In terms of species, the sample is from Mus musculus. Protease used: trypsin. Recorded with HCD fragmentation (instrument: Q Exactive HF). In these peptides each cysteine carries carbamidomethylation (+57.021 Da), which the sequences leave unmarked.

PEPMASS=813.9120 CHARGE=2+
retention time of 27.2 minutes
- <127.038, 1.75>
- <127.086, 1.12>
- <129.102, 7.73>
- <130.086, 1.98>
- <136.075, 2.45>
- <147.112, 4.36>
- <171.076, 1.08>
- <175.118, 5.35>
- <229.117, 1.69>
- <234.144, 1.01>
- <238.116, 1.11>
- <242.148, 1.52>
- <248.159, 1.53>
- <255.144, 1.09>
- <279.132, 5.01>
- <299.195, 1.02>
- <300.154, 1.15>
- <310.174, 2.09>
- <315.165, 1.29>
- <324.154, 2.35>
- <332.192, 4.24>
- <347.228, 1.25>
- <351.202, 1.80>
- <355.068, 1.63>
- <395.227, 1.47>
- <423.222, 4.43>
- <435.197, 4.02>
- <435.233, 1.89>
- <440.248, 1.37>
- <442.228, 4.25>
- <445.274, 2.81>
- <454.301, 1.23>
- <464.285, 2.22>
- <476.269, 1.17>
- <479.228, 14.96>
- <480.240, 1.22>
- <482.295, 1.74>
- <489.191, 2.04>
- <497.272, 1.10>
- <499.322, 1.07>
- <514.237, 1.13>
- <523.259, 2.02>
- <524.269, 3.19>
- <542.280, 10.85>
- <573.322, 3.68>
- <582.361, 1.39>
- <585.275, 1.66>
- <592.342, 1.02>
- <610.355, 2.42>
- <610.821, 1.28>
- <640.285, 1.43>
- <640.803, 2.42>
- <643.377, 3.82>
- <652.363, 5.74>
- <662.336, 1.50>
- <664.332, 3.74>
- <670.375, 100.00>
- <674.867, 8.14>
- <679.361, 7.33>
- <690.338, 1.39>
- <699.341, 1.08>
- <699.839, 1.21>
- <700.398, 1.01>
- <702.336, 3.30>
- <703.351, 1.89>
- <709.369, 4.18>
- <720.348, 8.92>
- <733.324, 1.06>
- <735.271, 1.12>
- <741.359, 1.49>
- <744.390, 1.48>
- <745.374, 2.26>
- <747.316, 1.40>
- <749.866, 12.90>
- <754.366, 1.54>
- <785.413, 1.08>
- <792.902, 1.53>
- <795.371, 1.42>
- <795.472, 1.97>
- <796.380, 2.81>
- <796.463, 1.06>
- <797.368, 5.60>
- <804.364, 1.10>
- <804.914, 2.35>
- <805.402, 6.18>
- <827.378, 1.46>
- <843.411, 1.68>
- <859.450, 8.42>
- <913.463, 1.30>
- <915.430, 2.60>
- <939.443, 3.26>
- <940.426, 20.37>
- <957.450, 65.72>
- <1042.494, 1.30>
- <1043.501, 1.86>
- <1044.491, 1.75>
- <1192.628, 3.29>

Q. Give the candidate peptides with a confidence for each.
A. YDRPGRPDPPEVTK 99%

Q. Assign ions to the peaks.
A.
y1-H2O: 129.102
y1-NH3: 130.086
immonium Y: 136.075
y1: 147.112
EV internal: 229.117
y2: 248.159
PPE internal: 324.154
y3: 347.228
PPEV internal: 423.222
b3: 435.197
y4: 476.269
b8^2+: 479.228
b4-H2O: 514.237
PGRPD internal: 523.259
PPEVT internal: 524.269
y5: 573.322
b11^2+: 640.803
y6-H2O: 652.363
y6: 670.375
y12^2+: 674.867
b12^2+: 690.338
b6: 745.374
precursor-H2O^2+: 804.914
precursor-NH3^2+: 805.402
b8-H2O: 939.443
b8-NH3: 940.426
b8: 957.450
y11: 1192.628

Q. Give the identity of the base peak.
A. The peak at m/z 670.375 is y6: the last 6 residues (PPEVTK), charge 1+.

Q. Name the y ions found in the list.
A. y1, y2, y3, y4, y5, y6, y11 and y12.